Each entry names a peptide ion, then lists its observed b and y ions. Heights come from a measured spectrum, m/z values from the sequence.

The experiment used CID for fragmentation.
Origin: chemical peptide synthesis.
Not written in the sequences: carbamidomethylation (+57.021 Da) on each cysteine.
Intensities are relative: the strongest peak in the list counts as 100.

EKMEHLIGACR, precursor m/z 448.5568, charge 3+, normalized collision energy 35
175.119	2	y1
195.096	1	b3²⁺
203.597	1	y3²⁺
232.108	1	y4²⁺
258.145	2	b2
288.650	9	y5²⁺
328.147	4	b5²⁺
335.150	1	y2
345.192	12	y6²⁺
384.689	16	b6²⁺
406.187	6	y3
413.721	10	y7²⁺
441.231	13	b7²⁺
463.208	100	y4
469.742	2	b8²⁺
478.243	5	y8²⁺
505.260	1	b9²⁺
518.228	2	b4
543.763	46	y9²⁺
576.292	59	y5
585.276	4	b10²⁺
655.287	11	b5
689.376	8	y6
768.371	3	b6
826.435	1	y7
955.478	1	y8

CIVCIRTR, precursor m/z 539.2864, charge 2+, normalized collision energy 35
175.119	41	y1
273.180	7	y4²⁺
274.122	100	b2
276.167	55	y2
353.195	25	y5²⁺
373.190	55	b3
402.729	57	y6²⁺
432.268	35	y3
452.231	27	b7²⁺
459.271	29	y7²⁺
533.221	82	b4
545.352	19	y4
646.305	20	b5
705.382	58	y5
802.406	57	b6
804.451	67	y6
903.454	64	b7

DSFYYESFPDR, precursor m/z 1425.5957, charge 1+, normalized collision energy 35
513.198	1	b4
534.267	1	y4
621.299	11	y5
676.261	1	b5
750.342	1	y6
805.304	1	b6
892.336	1	b7
913.405	2	y7
1039.404	1	b8
1076.468	2	y8
1136.457	1	b9
1223.537	3	y9
1251.484	1	b10
1310.569	100	y10

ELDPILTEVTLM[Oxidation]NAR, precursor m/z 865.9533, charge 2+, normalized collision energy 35
243.134	1	b2
246.156	1	y2
358.161	3	b3
360.199	10	y3
410.721	7	y7²⁺
455.214	2	b4
475.242	1	y8²⁺
507.234	32	y4
568.298	13	b5
582.308	1	y10²⁺
620.318	28	y5
681.382	41	b6
687.376	68	y12²⁺
721.366	66	y6
744.890	19	y13²⁺
782.429	23	b7
801.432	4	y14²⁺
820.435	40	y7
911.472	17	b8
949.477	54	y8
1010.540	27	b9
1050.525	100	y9
1111.588	12	b10
1163.609	50	y10
1224.672	11	b11
1276.693	4	y11
1371.708	7	b12
1373.746	23	y12
1485.750	3	b13
1488.773	5	y13
1556.788	5	b14
1601.857	1	y14

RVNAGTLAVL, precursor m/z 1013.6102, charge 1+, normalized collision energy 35
302.207	1	y3
370.220	3	b3
415.292	1	y4
441.257	6	b4
498.278	4	b5
516.339	6	y5
573.361	1	y6
599.326	8	b6
644.398	1	y7
712.410	11	b7
783.447	29	b8
857.509	1	y9
882.516	100	b9

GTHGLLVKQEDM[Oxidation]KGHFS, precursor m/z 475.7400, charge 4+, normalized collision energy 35
159.076	1	b2
177.082	1	b4²⁺
224.103	1	y4²⁺
241.448	1	y6³⁺
253.118	14	y2
269.501	1	b8³⁺
279.790	1	y7³⁺
288.150	1	y5²⁺
290.166	1	b6²⁺
296.135	3	b3
322.804	1	y8³⁺
339.700	1	b7²⁺
353.157	24	b4
355.201	1	b10³⁺
361.668	100	y6²⁺
365.491	1	y9³⁺
390.177	2	y3
393.544	2	b11³⁺
403.748	1	b8²⁺
408.189	3	y10³⁺
419.182	7	y7²⁺
441.212	5	y11³⁺
442.555	6	b12³⁺
447.199	6	y4
466.241	5	b5
478.906	1	y12³⁺
504.261	1	b14³⁺
516.601	2	y13³⁺
532.298	7	b10²⁺
535.608	20	y14³⁺
547.732	4	y9²⁺
549.947	84	b15³⁺
575.294	14	y5
579.325	9	b6
581.294	62	y15³⁺
589.812	57	b11²⁺
598.970	8	b16³⁺
611.780	8	y10²⁺
614.977	2	y16³⁺
661.314	11	y11²⁺
663.330	2	b12²⁺
678.393	11	b7
717.856	2	y12²⁺
722.329	1	y6
727.377	1	b13²⁺
774.398	1	y13²⁺
802.909	1	y14²⁺
806.488	2	b8
824.417	1	b15²⁺
837.356	1	y7
871.438	1	y15²⁺
934.547	1	b9
966.399	1	y8
1063.589	1	b10
1094.457	1	y9

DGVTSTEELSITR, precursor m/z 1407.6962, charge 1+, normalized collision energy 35
476.283	1	y4
561.251	1	b6
589.367	6	y5
690.294	1	b7
718.409	6	y6
819.337	1	b8
847.452	1	y7
932.421	1	b9
948.500	2	y8
1019.453	1	b10
1035.532	3	y9
1132.537	1	b11
1136.579	1	y10
1233.584	1	b12
1235.648	1	y11
1292.669	100	y12

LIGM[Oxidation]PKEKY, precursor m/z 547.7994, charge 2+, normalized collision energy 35
182.081	100	y1
227.175	16	b2
284.160	10	y4²⁺
284.197	10	b3
310.176	5	y2
332.687	5	y5²⁺
393.215	2	b7²⁺
406.205	59	y6²⁺
431.232	33	b4
434.715	39	y7²⁺
439.219	2	y3
528.285	1	b5
567.314	72	y4
656.380	2	b6
664.366	43	y5
785.423	7	b7
811.402	47	y6
868.423	47	y7
913.518	8	b8
981.507	1	y8

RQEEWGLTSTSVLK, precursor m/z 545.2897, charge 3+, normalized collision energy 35
207.608	1	b3²⁺
260.197	10	y2
272.130	2	b4²⁺
274.176	1	y5²⁺
285.167	2	b2
317.692	1	y6²⁺
359.265	7	y3
365.169	12	b5²⁺
368.216	22	y7²⁺
393.680	11	b6²⁺
414.210	4	b3
424.758	9	y8²⁺
446.297	13	y4
450.222	100	b7²⁺
453.269	6	y9²⁺
500.746	60	b8²⁺
543.252	6	b4
544.262	1	b9²⁺
547.345	1	y5
594.786	8	b10²⁺
610.830	1	y11²⁺
634.377	52	y6
638.302	5	b11²⁺
675.351	2	y12²⁺
687.836	6	b12²⁺
729.331	12	b5
735.425	79	y7
744.378	39	b13²⁺
786.353	18	b6
848.509	5	y8
899.437	15	b7
905.530	5	y9
1000.485	1	b8
1091.609	1	y10

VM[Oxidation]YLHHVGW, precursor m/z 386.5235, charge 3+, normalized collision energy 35
205.097	45	y1
247.111	9	b2
262.119	21	y2
318.156	4	y5²⁺
330.662	5	b5²⁺
361.187	8	y3
374.698	17	y6²⁺
399.192	23	b6²⁺
410.174	4	b3
448.726	26	b7²⁺
456.230	41	y7²⁺
477.237	100	b8²⁺
498.246	20	y4
523.258	5	b4
529.747	67	y8²⁺
635.305	4	y5
660.317	5	b5
748.389	1	y6
797.376	7	b6

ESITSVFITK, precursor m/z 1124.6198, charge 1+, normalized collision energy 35
330.166	2	b3
361.245	8	y3
431.214	10	b4
508.313	100	y4
518.246	4	b5
607.381	23	y5
617.314	38	b6
694.413	32	y6
764.383	20	b7
795.461	40	y7
877.467	12	b8
908.545	12	y8
978.514	8	b9
995.577	19	y9